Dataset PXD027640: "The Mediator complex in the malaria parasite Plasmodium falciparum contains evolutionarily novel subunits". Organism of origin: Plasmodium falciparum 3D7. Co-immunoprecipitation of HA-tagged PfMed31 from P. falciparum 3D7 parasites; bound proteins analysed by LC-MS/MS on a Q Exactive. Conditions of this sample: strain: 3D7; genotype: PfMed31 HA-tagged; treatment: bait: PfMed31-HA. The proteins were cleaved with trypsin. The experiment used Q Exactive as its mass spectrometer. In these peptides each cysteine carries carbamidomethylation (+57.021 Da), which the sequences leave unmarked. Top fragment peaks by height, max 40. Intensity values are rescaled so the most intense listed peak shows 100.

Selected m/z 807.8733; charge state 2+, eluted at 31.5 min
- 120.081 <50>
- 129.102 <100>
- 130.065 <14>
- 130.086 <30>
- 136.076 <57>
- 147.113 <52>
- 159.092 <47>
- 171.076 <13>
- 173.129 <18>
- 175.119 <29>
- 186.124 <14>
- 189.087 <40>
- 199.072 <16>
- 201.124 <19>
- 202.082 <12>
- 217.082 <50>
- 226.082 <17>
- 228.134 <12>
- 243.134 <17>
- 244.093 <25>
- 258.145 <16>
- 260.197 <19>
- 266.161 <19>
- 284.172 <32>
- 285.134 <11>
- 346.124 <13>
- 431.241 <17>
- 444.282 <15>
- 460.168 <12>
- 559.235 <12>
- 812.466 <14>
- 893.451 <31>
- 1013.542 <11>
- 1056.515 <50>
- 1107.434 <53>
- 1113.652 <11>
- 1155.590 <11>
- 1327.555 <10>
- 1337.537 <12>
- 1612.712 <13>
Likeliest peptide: SEENVYGYLEFHK
Probability: 0.99
PTMs: none
Formula: C74H103N17O24
Calculated monoisotopic mass: 1613.7362 Da
Mass error: -2.6 ppm
Explained intensity: 65%
Observed mass: 1613.732 Da
Residues whose order the peaks leave open: S1-E2, G7-E10
Identified fragments:
- 120.081 <50> [F immonium]
- 129.102 <100> [y1-H2O]
- 130.065 <14> [n/a]
- 130.086 <30> [y1-NH3]
- 136.076 <57> [Y immonium]
- 147.113 <52> [y1]
- 159.092 <47> [n/a]
- 171.076 <13> [n/a]
- 173.129 <18> [n/a]
- 175.119 <29> [n/a]
- 186.124 <14> [n/a]
- 189.087 <40> [a2]
- 199.072 <16> [b2-H2O]
- 201.124 <19> [n/a]
- 202.082 <12> [n/a]
- 217.082 <50> [b2]
- 226.082 <17> [int(EN-H2O)]
- 228.134 <12> [n/a]
- 243.134 <17> [int(LE)]
- 244.093 <25> [int(EN)]
- 258.145 <16> [n/a]
- 260.197 <19> [n/a]
- 266.161 <19> [y2-H2O]
- 284.172 <32> [y2]
- 285.134 <11> [int(FH)]
- 346.124 <13> [b3]
- 431.241 <17> [y3]
- 444.282 <15> [n/a]
- 460.168 <12> [b4]
- 559.235 <12> [b5]
- 812.466 <14> [n/a]
- 893.451 <31> [y7]
- 1013.542 <11> [n/a]
- 1056.515 <50> [y8]
- 1107.434 <53> [n/a]
- 1113.652 <11> [n/a]
- 1155.590 <11> [y9]
- 1327.555 <10> [n/a]
- 1337.537 <12> [n/a]
- 1612.712 <13> [n/a]